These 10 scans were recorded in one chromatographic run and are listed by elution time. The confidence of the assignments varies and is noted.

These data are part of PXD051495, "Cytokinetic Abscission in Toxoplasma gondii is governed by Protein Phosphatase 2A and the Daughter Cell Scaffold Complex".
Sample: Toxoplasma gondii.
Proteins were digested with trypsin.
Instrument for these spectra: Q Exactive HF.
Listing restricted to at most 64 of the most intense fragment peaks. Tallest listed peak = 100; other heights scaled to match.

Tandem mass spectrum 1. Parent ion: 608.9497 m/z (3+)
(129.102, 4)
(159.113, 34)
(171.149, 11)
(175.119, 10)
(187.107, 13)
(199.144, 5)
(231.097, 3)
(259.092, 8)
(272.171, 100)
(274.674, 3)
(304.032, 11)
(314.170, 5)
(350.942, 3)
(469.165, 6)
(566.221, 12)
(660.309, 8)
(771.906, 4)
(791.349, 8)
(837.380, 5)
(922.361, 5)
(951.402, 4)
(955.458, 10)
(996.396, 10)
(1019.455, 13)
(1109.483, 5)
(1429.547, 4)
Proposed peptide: KKENLSEADC[Carbamidomethyl]SGM[Oxidation]SPR
Match confidence: weak
Annotation: 175.119 (y1), 272.171 (y2), 996.396 (y9), 129.102 (b2^2), 660.309 (b12^2)

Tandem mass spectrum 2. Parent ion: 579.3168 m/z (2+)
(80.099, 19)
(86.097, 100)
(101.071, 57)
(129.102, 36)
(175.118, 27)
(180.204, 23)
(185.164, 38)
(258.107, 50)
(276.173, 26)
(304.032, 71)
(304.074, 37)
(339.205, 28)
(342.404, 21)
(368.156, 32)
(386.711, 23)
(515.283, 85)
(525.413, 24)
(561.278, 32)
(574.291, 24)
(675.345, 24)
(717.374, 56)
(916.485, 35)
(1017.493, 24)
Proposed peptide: unknown

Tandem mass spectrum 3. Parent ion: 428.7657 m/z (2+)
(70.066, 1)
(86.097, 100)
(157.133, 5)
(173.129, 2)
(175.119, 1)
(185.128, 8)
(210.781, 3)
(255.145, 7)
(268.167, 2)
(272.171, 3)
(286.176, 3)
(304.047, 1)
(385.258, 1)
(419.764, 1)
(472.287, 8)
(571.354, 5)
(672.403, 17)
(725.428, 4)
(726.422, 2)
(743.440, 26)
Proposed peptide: LSLASLPR
Match confidence: strong
Mods: none
Molecular formula: C38H69N11O11
Calculated monoisotopic mass: 855.5178 Da
Precursor mass error: -1.1 ppm
Share of listed intensity explained: 85%
Annotation: 175.119 (y1), 272.171 (y2), 385.258 (y3), 472.287 (y4), 743.440 (y7), 255.145 (y2-17), 725.428 (y7-18), 726.422 (y7-17), 173.129 (a2), 419.764 (parent-18^2), 157.133 (int. LA-28), 185.128 (int. LA), 70.066 (Imm-P), 86.097 (Imm-L/I)

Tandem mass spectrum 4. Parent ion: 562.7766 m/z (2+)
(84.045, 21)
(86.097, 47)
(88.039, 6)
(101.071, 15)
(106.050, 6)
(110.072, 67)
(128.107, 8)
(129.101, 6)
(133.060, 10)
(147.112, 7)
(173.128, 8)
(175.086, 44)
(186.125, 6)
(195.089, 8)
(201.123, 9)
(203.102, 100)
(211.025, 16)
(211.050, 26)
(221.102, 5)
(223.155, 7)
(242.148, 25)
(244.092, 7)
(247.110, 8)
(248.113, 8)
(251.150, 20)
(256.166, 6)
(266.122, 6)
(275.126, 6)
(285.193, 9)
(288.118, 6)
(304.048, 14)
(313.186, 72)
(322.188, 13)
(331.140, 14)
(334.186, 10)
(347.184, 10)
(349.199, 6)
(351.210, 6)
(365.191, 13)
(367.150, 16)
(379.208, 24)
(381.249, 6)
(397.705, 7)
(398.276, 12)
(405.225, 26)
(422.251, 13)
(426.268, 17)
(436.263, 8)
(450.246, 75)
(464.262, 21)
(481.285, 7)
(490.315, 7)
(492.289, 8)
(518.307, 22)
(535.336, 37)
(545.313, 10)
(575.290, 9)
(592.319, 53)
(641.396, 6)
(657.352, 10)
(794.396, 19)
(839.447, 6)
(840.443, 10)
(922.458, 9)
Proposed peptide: unidentified

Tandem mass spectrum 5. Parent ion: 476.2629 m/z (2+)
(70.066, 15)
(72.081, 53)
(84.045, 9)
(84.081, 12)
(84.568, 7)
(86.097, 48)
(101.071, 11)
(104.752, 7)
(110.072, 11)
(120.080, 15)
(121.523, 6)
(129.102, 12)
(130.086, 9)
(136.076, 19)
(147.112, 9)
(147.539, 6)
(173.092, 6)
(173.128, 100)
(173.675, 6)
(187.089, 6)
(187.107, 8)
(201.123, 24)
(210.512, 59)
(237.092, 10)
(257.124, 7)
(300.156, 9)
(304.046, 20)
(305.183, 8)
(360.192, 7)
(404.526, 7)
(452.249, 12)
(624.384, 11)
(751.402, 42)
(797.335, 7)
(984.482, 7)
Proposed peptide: SLVEAFASK
Match confidence: weak
Annotation: 147.112 (y1), 305.183 (y3), 452.249 (y4), 751.402 (y7), 201.123 (b2), 129.102 (y1-18), 130.086 (y1-17), 173.128 (a2), 300.156 (int. VEA), 72.081 (Imm-V), 84.045 (Imm-E-18), 84.081 (Imm-K-17), 86.097 (Imm-L/I), 120.080 (Imm-F)

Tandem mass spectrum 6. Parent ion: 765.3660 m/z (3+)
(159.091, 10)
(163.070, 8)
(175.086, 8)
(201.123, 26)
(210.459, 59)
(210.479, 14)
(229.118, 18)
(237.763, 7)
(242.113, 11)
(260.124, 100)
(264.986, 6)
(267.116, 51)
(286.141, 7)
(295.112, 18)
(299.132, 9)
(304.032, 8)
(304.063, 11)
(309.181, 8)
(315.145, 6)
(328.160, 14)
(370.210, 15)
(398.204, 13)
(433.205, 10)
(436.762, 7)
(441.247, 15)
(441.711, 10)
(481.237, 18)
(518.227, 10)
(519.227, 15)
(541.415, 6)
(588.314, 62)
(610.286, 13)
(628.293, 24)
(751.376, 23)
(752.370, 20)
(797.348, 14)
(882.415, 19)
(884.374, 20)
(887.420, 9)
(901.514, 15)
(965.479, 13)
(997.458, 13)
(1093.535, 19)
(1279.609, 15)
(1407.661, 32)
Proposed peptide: not identified

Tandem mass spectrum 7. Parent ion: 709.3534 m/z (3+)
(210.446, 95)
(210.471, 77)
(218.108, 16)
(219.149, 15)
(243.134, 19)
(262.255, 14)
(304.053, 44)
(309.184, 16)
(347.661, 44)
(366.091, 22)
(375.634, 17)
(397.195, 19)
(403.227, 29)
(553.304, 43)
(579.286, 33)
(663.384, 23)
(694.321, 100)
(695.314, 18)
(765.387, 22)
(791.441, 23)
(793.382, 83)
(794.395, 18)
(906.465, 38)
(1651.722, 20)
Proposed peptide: none found

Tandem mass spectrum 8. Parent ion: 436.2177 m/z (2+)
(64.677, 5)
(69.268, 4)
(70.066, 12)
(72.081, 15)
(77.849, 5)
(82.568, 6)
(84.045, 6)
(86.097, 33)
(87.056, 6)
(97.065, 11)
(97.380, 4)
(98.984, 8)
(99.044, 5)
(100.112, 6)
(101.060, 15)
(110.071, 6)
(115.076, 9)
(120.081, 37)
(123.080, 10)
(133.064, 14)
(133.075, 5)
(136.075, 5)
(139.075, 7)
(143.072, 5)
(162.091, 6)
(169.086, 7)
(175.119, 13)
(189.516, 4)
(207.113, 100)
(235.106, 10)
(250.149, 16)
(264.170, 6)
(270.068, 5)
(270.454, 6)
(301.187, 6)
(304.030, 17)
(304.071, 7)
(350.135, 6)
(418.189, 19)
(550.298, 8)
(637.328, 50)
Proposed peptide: none found

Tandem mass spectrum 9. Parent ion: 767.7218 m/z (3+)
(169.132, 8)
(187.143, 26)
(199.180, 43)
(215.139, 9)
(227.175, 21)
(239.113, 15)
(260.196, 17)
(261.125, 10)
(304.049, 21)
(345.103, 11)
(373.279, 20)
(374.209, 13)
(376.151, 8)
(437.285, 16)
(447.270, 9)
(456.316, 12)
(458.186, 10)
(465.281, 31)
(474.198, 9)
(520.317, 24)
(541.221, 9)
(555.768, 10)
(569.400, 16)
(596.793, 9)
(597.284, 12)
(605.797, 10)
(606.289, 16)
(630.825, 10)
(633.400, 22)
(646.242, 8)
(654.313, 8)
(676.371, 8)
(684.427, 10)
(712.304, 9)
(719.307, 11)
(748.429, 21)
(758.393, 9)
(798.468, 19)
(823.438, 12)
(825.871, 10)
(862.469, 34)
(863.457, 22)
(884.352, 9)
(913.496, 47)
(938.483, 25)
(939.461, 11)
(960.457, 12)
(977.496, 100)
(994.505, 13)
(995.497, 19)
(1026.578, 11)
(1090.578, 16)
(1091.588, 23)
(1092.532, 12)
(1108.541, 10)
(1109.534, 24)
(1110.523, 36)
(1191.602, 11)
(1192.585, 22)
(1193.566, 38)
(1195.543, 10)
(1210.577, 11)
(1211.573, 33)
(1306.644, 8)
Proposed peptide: none found
Part of the spectrum fits: IITHPNFNGNTLDNDIM[Oxidation]LIK, 3+, precursor 767.06. Ions: 227.175 (b2), 260.196 (y2), 373.279 (y3), 465.281 (b4), 520.317 (y4), 633.400 (y5), 748.429 (y6), 862.469 (y7), 977.496 (y8), 994.505 (b9), 1090.578 (y9)

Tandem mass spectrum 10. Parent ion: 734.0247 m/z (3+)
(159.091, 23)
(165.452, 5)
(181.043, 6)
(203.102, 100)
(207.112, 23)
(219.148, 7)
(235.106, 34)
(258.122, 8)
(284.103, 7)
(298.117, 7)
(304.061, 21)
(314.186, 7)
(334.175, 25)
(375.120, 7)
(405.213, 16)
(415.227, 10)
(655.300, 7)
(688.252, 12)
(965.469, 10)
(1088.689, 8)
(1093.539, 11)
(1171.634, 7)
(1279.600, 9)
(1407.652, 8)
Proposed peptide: no peptide assigned